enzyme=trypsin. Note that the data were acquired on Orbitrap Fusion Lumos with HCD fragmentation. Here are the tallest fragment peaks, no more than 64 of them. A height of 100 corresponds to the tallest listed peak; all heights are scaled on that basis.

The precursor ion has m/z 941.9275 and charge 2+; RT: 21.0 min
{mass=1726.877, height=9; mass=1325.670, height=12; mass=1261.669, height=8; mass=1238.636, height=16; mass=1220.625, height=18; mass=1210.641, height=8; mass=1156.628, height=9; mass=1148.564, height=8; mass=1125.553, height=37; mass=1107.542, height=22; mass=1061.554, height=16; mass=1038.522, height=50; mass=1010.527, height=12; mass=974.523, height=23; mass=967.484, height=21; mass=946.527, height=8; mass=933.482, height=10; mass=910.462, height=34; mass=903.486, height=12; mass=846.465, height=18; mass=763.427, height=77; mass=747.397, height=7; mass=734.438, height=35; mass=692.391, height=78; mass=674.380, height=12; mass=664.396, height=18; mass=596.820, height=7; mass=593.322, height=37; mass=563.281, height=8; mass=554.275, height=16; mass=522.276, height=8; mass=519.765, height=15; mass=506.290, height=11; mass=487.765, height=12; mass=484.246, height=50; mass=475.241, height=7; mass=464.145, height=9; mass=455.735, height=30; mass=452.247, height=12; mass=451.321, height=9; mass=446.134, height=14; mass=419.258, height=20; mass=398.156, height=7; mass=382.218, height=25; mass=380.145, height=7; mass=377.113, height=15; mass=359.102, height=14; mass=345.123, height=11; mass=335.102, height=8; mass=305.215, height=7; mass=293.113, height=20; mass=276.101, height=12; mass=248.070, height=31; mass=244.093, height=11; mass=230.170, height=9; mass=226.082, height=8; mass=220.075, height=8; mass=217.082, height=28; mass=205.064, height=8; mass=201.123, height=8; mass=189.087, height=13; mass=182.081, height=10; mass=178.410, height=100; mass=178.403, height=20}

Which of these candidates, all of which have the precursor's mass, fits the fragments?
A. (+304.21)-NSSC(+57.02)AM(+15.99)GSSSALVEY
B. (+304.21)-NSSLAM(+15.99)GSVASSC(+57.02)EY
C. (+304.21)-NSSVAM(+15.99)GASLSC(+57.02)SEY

Chosen: C ((+304.21)-NSSVAM(+15.99)GASLSC(+57.02)SEY).

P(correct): 99%
Annotated peaks: b4 692.391; b5 763.427; b8 1038.522; b3 593.322; b9 1125.553; b6 910.462; SC(+57.02) internal 248.070; SE internal 217.082; b8-CH4SO 974.523; b9-H2O 1107.542; b7 967.484; b1 419.258; y2-H2O 293.113; a4 664.396; b10-H2O 1220.625; b6-CH4SO 846.465; b10 1238.636; b9-CH4SO 1061.554; C(+57.02)SE internal 377.113; C(+57.02)SE-H2O internal 359.102; SE-CO internal 189.087; b7-CH4SO 903.486; AM(+15.99)G internal 276.101; a8 1010.527; b4-H2O 674.380; b11 1325.670; b2 506.290; y1 182.081; SC(+57.02)SE internal 464.145; a10 1210.641; SC(+57.02)-CO internal 220.075; M(+15.99)G internal 205.064; b11-CH4SO 1261.669; SL internal 201.123; SC(+57.02)S internal 335.102; y3 398.156; tag ion 305.215; y3-H2O 380.145